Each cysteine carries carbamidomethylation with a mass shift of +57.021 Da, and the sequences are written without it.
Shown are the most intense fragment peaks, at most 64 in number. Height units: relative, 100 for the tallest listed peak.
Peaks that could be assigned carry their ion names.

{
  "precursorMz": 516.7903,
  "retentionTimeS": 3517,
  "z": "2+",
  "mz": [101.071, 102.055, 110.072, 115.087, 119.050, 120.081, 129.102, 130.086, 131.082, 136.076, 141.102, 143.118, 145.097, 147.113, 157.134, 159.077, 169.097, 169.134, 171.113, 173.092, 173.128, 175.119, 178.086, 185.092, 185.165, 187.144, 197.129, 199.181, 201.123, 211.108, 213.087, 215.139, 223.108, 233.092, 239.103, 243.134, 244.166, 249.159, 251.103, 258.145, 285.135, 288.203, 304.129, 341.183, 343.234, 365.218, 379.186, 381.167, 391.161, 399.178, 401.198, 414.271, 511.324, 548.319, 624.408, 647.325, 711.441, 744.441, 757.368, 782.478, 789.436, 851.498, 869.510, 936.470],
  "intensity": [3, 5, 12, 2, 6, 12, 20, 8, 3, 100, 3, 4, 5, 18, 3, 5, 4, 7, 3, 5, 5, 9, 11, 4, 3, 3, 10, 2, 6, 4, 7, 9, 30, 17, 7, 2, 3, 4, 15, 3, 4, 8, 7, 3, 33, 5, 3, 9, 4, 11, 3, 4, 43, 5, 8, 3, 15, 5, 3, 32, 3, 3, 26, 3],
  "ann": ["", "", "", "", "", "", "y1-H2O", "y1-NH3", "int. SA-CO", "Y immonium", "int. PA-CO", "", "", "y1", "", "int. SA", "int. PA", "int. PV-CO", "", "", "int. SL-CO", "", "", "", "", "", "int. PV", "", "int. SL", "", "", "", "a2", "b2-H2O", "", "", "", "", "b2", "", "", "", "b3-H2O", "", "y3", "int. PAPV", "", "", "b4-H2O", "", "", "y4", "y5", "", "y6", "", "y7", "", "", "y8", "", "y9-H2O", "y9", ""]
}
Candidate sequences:
- YSASLPAPVK	secure
Mods: none | Chemical formula: C48H77N11O14 | Calculated mass: 1031.5651 Da | Error: +0.9 ppm | Share of listed intensity explained: 69% | Cleavages seen: 8 of 9 | From protein: Tetratricopeptide repeat protein 39B (TTC39B, Q5VTQ0) | Protein positions: 523-532 | Species: Homo sapiens | Neutral mass: 1031.566 Da | Order taken from the database: P8-V9

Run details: Organism of origin: Homo sapiens. Experimental condition: material: saliva; clinical group: healthy; fraction: 1. Proteolytic enzyme: trypsin. The experiment used HCD for fragmentation.